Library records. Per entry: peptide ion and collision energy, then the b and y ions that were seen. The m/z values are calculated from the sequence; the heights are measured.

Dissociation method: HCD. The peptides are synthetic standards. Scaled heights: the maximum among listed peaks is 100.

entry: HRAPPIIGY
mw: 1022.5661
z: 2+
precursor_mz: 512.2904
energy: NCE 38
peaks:
(182.081, 45) y1+
(231.632, 43) b4++
(239.103, 32) y2+
(280.159, 78) b5++
(294.167, 18) b2+
(336.701, 16) b6++
(352.187, 3) y3+
(365.204, 17) b3+
(393.243, 1) b7++
(421.753, 2) b8++
(462.257, 5) b4+
(559.310, 5) b5+
(659.376, 2) y6+
(672.394, 100) b6+
(785.478, 11) b7+
(842.500, 8) b8+
(886.515, 1) y8+
END

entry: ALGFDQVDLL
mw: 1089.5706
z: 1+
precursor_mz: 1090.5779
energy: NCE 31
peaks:
(185.128, 68) b2+
(242.150, 90) b3+
(245.186, 15) y2+
(389.218, 45) b4+
(459.281, 10) y4+
(504.245, 90) b5+
(632.304, 85) b6+
(731.372, 68) b7+
(846.399, 100) b8+
(959.483, 25) b9+
END

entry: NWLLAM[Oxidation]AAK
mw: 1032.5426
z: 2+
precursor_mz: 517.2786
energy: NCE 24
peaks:
(147.113, 2) y1+
(218.150, 2) y2+
(289.187, 2) y3+
(301.130, 47) b2+
(414.214, 30) b3+
(436.222, 5) y4+
(460.257, 6) y8++
(507.260, 26) y5+
(527.298, 3) b4+
(620.344, 61) y6+
(733.428, 100) y7+
(919.507, 1) y8+
END

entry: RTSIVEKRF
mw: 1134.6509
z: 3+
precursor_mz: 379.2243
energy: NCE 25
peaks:
(225.645, 3) y3++
(258.156, 2) b2+
(290.166, 4) y4++
(322.187, 6) y2+
(339.700, 18) y5++
(345.188, 46) b3+
(396.242, 1) y6++
(450.282, 34) y3+
(458.272, 100) b4+
(485.793, 1) b8++
(557.341, 16) b5+
(579.325, 71) y4+
(678.393, 23) y5+
(686.383, 3) b6+
END

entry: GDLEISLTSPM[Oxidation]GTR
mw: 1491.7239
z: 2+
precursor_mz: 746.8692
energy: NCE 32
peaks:
(173.056, 4) b2+
(175.119, 5) y1+
(276.167, 1) y2+
(286.140, 59) b3+
(333.188, 7) y3+
(415.182, 60) b4+
(480.223, 2) y4+
(483.240, 10) y9++
(528.266, 12) b5+
(577.276, 43) y5+
(615.298, 9) b6+
(664.308, 46) y6+
(728.383, 2) b7+
(765.356, 78) y7+
(829.430, 1) b8+
(878.440, 30) y8+
(965.472, 100) y9+
(1078.556, 34) y10+
(1207.599, 5) y11+
END

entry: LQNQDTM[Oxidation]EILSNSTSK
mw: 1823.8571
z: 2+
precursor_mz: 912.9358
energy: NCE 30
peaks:
(147.113, 6) y1+
(234.145, 19) y2+
(242.150, 67) b2+
(335.193, 15) y3+
(356.193, 19) b3+
(422.225, 24) y4+
(484.251, 9) b4+
(536.267, 30) y5+
(599.278, 9) b5+
(623.299, 100) y6+
(736.384, 97) y7+
(792.365, 8) y14++
(849.468, 36) y8+
(856.394, 2) y15++
(976.404, 6) b8+
(978.510, 37) y9+
(1089.488, 4) b9+
(1125.546, 20) y10+
(1202.572, 2) b10+
(1226.593, 25) y11+
(1341.620, 35) y12+
(1469.679, 8) y13+
(1583.722, 19) y14+
END

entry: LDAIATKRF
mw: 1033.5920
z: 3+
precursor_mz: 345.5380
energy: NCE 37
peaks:
(166.086, 3) y1+
(229.118, 5) b2+
(276.169, 4) y4++
(300.155, 6) b3+
(311.687, 5) y5++
(322.187, 9) y2+
(368.229, 3) y6++
(450.282, 12) y3+
(551.330, 37) y4+
(622.367, 100) y5+
(735.451, 20) y6+
END